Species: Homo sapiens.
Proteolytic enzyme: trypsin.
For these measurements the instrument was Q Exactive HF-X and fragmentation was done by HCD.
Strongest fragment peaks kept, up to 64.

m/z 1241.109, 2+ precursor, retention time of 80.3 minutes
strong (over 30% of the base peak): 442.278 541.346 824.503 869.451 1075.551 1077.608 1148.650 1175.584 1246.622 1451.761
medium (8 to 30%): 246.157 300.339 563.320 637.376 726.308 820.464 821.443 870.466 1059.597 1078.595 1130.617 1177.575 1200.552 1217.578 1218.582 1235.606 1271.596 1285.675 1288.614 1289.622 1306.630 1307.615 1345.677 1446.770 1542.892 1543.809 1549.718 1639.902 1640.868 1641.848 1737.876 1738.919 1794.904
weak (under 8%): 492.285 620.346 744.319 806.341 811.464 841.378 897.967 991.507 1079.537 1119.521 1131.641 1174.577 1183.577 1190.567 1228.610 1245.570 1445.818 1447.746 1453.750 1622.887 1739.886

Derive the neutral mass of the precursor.
It comes to 2480.203 Da, via (m/z − 1.00728) × 2.

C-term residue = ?
It is arginine (R).

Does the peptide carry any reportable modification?
Modified: yes (phosphorylation on S17).

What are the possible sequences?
{"LSEGEGNGPPPTVAPSS(+79.97)PSVVPVAR": 0.90, "LSEGEGNGPPPTVAPS(+79.97)SPSVVPVAR": 0.05}
The doubt is over which residue is modified.

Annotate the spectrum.
442.278 [y4], 1175.584 [y11], 824.503 [y8], 1077.608 [y11-H3PO4], 541.346 [y5], 1246.622 [y12], 1148.650 [y12-H3PO4], 869.451 [y17++], 1640.868 [y16], 1543.809 [y15], 1289.622 [b14-NH3], 1218.582 [b13-NH3], 1737.876 [y17], 1288.614 [b14-H2O], 1235.606 [b13], 1217.578 [b13-H2O], 1306.630 [b14], 1542.892 [y16-H3PO4], 820.464 [y17-H3PO4++], 563.320 [internal PPPTVA], 1639.902 [y17-H3PO4], 1345.677 [y13], 246.157 [y2], 1794.904 [y18], 726.308 [b8-H2O], 841.378 [b9], 744.319 [b8], 1228.610 [y12-H2O], 991.507 [y9], 492.285 [internal PPPTV], 897.967 [y18++], 1445.818 [y15-H3PO4]

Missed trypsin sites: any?
No.